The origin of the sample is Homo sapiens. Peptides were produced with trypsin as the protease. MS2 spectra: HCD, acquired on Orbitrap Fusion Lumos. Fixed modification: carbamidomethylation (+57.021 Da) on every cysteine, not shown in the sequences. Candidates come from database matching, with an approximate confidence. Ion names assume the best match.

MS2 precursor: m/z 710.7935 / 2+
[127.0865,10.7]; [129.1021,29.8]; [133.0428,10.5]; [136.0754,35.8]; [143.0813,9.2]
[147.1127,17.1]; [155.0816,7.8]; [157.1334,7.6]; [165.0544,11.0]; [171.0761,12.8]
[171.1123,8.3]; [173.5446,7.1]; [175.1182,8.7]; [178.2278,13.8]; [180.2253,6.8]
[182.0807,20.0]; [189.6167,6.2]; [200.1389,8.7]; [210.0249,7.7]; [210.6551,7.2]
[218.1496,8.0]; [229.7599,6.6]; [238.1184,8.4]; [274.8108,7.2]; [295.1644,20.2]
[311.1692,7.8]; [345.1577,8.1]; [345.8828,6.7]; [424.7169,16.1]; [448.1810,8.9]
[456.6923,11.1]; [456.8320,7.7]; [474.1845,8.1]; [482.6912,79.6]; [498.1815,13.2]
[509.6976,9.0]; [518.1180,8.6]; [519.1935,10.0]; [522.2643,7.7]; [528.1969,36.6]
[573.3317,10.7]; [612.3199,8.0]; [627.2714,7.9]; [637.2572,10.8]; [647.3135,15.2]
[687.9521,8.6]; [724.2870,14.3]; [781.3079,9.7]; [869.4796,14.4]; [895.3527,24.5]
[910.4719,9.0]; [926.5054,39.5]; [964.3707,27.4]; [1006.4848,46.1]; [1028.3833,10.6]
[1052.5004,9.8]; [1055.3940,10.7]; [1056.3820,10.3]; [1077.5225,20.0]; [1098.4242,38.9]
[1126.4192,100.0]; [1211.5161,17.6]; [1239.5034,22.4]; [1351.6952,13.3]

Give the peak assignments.
ion	m/z
y1 +Y	182.0807
y2 +L	295.1644
b5	637.2572
b6 +S	724.2870
b7 +G	781.3079
b8 +N	895.3527
b8++	448.1810
b9++ +C	528.1969
b10 +A	1126.4192
b11 +L	1239.5034
b9-H2O++	519.1935
a10	1098.4242
a11	1211.5161
internal CAL	345.1577
imm(C(cam))	133.0428
imm(Y)	136.0754

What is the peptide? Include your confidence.
DRDSYSGNCALY
Probability correct: 0.99
Close rivals: none close

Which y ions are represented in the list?
y1 and y2.

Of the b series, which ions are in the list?
b5, b6, b7, b8, b9, b10 and b11.